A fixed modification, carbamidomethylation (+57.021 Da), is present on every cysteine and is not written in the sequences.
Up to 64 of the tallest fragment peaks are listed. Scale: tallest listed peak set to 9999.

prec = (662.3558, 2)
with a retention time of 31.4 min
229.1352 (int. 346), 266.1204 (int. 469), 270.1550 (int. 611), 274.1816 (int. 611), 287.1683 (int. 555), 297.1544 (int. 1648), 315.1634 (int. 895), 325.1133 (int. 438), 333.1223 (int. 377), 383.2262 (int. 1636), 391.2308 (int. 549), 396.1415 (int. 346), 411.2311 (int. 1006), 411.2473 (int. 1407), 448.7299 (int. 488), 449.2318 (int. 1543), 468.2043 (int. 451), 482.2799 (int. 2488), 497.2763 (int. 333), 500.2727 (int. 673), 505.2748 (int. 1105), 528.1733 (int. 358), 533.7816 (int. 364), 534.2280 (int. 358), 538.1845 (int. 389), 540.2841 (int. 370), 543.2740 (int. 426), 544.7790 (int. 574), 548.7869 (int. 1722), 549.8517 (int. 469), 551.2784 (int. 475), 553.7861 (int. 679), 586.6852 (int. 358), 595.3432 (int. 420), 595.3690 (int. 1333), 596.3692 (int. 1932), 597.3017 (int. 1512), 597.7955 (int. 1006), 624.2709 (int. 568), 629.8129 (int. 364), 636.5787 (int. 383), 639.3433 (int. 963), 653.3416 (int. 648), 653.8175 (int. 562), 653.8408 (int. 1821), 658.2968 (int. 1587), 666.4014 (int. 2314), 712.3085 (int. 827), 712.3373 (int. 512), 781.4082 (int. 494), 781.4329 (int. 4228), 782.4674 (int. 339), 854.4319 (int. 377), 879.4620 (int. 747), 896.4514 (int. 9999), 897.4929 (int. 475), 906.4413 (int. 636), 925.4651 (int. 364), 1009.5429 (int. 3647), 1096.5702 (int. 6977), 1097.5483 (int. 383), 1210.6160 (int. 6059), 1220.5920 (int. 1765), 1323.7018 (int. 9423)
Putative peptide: INSLDDALAHVR
P(correct): 0.99
Mods: none
Elemental formula: C56H94N18O19
Error: +2.1 ppm
Share of listed intensity explained: 72%
Bond coverage: 9 of 11
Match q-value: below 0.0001
Source protein: TolB protein (CCNA_00115, A0A0H3C2S9)
Location: 818-829
Protein's organism: Caulobacter vibrioides
Neutral mass: 1322.697 Da
Stretches of unproven order: H10-R12
Peak assignments: y3 411.2473, y4 482.2799, y5 595.3690, y6 666.4014, y7 781.4329, y8 896.4514, y8^2+ 448.7299, y9 1009.5429, y9^2+ 505.2748, y10 1096.5702, y10^2+ 548.7869, y11 1210.6160, b3 315.1634, b5 543.2740, b6 658.2968, y10-NH3^2+ 540.2841, y11-NH3^2+ 597.3017, b3-H2O 297.1544, b4-NH3 411.2311, b7-NH3 712.3085, a3 287.1683, prec-H2O^2+ 653.3416, prec-NH3^2+ 653.8408, prec 1323.7018

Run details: The sample analysed here came from Caulobacter vibrioides NA1000. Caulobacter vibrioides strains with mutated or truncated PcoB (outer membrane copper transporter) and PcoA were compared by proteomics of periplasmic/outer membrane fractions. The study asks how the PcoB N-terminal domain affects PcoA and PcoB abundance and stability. Digestion was done with trypsin. The experiment used timsTOF Pro as its mass spectrometer.